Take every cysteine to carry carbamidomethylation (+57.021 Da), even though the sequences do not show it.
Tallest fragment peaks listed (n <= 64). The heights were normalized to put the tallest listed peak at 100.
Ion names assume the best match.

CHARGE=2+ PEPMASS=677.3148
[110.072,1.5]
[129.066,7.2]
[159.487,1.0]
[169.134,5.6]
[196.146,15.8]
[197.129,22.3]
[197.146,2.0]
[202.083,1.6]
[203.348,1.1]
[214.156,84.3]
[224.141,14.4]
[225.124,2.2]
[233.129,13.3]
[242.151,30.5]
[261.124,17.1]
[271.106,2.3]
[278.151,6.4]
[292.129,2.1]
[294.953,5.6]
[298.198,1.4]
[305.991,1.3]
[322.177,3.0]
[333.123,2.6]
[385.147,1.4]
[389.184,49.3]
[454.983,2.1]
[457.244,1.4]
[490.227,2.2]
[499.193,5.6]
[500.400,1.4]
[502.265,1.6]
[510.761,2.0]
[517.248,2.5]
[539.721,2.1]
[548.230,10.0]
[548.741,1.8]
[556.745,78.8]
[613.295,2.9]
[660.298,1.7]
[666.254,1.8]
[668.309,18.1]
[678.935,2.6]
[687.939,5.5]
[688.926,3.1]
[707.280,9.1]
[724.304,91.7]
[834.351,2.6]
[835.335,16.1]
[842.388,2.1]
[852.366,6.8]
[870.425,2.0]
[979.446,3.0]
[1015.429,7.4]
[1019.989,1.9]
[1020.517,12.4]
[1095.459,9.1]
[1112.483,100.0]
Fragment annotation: 271.106 is y2; 385.147 is y3; 499.193 is y4; 724.304 is y6; 852.366 is y7; 1015.429 is y8; 1112.483 is y9; 556.745 is y9 2+; 613.295 is y10 2+; 242.151 is b2; 502.265 is b4; 707.280 is y6-NH3; 834.351 is y7-H2O; 835.335 is y7-NH3; 1095.459 is y9-NH3; 548.230 is y9-NH3 2+; 224.141 is b2-H2O; 225.124 is b2-NH3; 322.177 is b3-NH3; 214.156 is a2; 668.309 is precursor-H2O 2+; 233.129 is PY-CO internal; 261.124 is PY internal; 292.129 is YQ internal; 389.184 is PYQ internal; 110.072 is Imm-H
Suggested sequence: QIPYQPQNNHD, probability 99%
Modifications: none; Error: +3.0 ppm; Bonds covered: 8 of 10; Measured neutral mass: 1352.615 Da; Order not fixed by the main ion series: P6-Q7, H10-D11

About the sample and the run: Sample source (organism): Homo sapiens. The method of fragmentation was HCD.